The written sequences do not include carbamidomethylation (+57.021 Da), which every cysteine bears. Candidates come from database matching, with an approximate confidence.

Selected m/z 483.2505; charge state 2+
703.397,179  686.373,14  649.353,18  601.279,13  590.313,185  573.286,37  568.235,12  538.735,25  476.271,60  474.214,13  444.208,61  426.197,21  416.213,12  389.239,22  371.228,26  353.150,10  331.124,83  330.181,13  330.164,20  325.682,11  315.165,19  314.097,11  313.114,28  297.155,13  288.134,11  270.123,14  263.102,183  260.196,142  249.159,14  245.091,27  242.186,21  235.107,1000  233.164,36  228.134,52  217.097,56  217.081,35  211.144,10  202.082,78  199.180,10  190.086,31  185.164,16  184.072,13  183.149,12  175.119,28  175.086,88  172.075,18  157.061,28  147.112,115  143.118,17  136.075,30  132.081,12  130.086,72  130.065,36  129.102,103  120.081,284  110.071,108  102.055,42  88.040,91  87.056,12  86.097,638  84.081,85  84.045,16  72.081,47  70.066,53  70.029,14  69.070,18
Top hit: DFINSELK
Confidence: confident
Calculated monoisotopic mass: 964.4866 Da
Share of listed intensity explained: 81%
Protein match: PpiC-type peptidyl-prolyl cis-trans isomerase (Cthe_0555, A3DCW2)
Neutral mass: 964.486 Da
Stretches of unproven order: D1-F2
Peak assignments: {"imm. E-H2O": 84.045, "imm. K-NH3": 84.081, "imm. L/I": 86.097, "imm. N": 87.056, "a_1": 88.040, "imm. E": 102.055, "imm. F": 120.081, "y_1-H2O": 129.102, "y_1-NH3": 130.086, "y_1": 147.112, "int(NS-H2O)": 184.072, "int(NS)": 202.082, "int(SE)": 217.081, "int(IN)": 228.134, "a_2": 235.107, "y_2-H2O": 242.186, "b_2-H2O": 245.091, "y_2": 260.196, "b_2": 263.102, "int(INS-H2O)": 297.155, "int(NSE-H2O)": 313.114, "int(INS)": 315.165, "int(SEL)": 330.164, "int(NSE)": 331.124, "y_3-H2O": 371.228, "y_3": 389.239, "int(INSE)": 444.208, "y_4": 476.271, "y_5-NH3": 573.286, "y_5": 590.313, "y_6-NH3": 686.373, "y_6": 703.397}

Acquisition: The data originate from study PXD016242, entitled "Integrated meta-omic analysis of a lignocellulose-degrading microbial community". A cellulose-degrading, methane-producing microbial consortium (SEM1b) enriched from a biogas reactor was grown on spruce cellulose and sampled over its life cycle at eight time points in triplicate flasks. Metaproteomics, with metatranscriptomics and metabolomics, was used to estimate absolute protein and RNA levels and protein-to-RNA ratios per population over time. The sample: organism: SEM1b microbial consortium (Ruminiclostridium thermocellum, Coprothermobacter proteolyticus, Methanothermobacter thermautotrophicus and others); material: cells from culture; medium: spruce cellulose medium; time: 18 h. Digestion enzyme: trypsin. Tandem mass spectra were obtained on Q Exactive by means of HCD fragmentation.